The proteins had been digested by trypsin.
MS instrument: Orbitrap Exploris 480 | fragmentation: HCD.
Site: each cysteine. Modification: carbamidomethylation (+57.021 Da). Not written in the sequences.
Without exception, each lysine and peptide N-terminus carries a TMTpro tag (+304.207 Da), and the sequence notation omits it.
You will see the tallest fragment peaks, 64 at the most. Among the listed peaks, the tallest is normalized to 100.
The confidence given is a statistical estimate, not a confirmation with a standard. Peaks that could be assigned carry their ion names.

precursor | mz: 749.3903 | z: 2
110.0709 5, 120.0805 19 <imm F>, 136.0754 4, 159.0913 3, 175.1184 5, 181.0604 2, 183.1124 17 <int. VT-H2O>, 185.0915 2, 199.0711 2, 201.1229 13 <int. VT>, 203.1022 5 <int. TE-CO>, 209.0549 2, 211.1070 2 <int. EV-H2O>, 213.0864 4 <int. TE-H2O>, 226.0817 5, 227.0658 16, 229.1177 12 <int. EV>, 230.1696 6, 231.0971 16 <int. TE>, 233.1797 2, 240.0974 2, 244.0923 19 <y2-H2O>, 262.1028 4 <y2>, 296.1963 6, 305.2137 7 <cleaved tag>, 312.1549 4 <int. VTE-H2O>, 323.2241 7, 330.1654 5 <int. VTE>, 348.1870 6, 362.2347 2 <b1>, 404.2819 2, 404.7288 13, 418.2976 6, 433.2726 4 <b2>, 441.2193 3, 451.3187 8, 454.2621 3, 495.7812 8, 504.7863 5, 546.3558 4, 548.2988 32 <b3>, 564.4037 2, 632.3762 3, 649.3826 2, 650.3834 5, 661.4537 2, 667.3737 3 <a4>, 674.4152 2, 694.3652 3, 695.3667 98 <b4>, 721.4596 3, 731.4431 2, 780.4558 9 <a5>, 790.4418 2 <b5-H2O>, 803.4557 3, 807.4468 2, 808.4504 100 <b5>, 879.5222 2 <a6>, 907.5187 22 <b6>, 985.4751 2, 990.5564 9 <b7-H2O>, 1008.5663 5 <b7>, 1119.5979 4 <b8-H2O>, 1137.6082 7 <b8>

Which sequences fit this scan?
GADFLVTEVEN
Estimated probability: 0.99

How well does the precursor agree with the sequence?
The error is -1.5 ppm relative to the theoretical m/z of 749.3914.

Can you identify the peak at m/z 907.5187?
The peak at m/z 907.5187 is b6: the first 6 residues (GADFLV), charge 1+.

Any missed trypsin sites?
No missed sites.

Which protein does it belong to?
Pyruvate kinase PKM (PKM, P14618), residues 189 to 199.